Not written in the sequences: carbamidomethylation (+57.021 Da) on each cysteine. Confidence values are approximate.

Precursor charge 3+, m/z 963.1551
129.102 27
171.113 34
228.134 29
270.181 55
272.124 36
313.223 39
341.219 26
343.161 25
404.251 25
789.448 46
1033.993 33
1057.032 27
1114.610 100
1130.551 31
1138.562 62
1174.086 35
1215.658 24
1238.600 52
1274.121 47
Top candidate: LGVAAEAYTQGDYPVHTPIDGSQIASVK
Estimated probability: 0.90
Mods: none
Calculated mass: 2886.4400 Da
Error: +1.2 ppm
Matched intensity: 91%
Cleavages seen: 11 of 27
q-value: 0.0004
Residues the ladder does not order: L1-G2, T9-H16, P18-D20, G21-I24, A25-K28
Assigned peaks: 404.251 (y4+) | 789.448 (y8+) | 1114.610 (y11+) | 1215.658 (y12+) | 1057.032 (y20++) | 1138.562 (y21++) | 1174.086 (y22++) | 1238.600 (y23++) | 1274.121 (y24++) | 171.113 (b2+) | 270.181 (b3+) | 341.219 (b4+) | 129.102 (y1-H2O+) | 313.223 (a4+) | 228.134 (internal-GVA) | 272.124 (internal-AAE) | 343.161 (internal-AAEA)

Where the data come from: Conditions of this sample: material: biological traces on historical clothing; extract: SDS-PAGE single band, trypsin digest. Proteolysis: trypsin. Spectra from Orbitrap Astral.